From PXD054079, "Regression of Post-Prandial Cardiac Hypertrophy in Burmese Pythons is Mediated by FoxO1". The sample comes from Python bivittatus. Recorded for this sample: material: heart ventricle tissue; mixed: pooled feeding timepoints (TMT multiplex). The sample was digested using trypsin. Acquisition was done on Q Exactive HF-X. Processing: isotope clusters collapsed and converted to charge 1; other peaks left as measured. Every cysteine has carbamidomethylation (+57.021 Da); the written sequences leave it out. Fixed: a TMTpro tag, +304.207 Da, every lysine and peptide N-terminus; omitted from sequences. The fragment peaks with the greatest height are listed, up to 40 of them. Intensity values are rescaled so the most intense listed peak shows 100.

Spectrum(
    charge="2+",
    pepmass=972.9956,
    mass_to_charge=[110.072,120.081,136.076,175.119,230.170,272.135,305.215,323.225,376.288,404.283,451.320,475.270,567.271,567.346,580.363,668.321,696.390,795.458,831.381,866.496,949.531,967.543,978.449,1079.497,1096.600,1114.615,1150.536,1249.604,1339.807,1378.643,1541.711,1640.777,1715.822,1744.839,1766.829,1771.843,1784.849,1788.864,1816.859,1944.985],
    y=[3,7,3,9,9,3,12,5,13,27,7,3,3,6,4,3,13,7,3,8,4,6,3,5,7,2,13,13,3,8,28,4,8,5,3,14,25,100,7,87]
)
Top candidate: VYEVATFYTMFNR
Probability: 99%
Formula: C85[13C]7H134N18[15N]2O24S; Share of listed intensity explained: 60%; Protein: NADH dehydrogenase [ubiquinone] flavoprotein 2, mitochondrial isoform X1 (LOC103066080, A0A9F2WDI3); Position in protein: 108-120; Organism: Python bivittatus; Observed mass: 1943.977 Da
Ions assigned:
mz,ion
1944.985,parent
1541.711,y12
404.283,b1
376.288,a1
1150.536,y9
696.390,b3
1249.604,y10
305.215,intact tag
175.119,y1
1378.643,y11
866.496,b5
795.458,b4
1096.600,b7-18
120.081,Imm-F
967.543,b6
567.346,b2
1079.497,y8
949.531,b6-18
136.076,Imm-Y
978.449,y7
272.135,y2-17
668.321,y5
831.381,y6
567.271,y4
1114.615,b7